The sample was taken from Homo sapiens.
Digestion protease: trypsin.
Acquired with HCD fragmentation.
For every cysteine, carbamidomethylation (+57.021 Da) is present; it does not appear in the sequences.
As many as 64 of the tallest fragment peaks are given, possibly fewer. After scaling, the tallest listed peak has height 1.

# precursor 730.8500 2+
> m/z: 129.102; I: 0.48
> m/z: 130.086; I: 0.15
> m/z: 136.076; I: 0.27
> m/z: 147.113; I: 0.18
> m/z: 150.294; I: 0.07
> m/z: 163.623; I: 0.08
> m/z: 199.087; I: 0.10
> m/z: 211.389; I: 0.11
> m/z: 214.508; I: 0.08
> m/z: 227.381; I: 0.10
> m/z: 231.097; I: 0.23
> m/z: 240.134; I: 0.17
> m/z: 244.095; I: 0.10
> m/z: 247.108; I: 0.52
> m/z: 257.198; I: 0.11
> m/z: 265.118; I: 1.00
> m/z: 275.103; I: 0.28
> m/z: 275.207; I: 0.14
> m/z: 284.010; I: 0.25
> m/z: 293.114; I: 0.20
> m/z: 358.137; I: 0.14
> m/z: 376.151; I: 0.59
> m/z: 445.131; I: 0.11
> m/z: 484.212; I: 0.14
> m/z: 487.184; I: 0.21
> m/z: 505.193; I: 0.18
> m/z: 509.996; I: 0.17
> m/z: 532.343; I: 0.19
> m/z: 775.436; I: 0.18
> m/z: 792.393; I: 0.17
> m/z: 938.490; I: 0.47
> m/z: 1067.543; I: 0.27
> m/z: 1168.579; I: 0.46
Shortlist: {"EYTEYNEEKKK": "confident, 99%"}
Modifications: none
Formula: C64H97N15O24
Theoretical neutral mass: 1459.6831 Da
Error: +1.6 ppm
Intensity explained: 69%
Bond coverage: 7 of 10
Organism: Homo sapiens
Order not fixed by the main ion series: E1-Y2, N6-E7, E8-K9
Marked peaks: 147.113 is y1, 275.207 is y2, 532.343 is y4, 775.436 is y6, 938.490 is y7, 1067.543 is y8, 1168.579 is y9, 293.114 is b2, 129.102 is y1-H2O, 130.086 is y1-NH3, 257.198 is y2-H2O, 275.103 is b2-H2O, 376.151 is b3-H2O, 505.193 is b4-H2O, 265.118 is a2, 231.097 is int(TE), 244.095 is int(NE), 136.076 is imm(Y)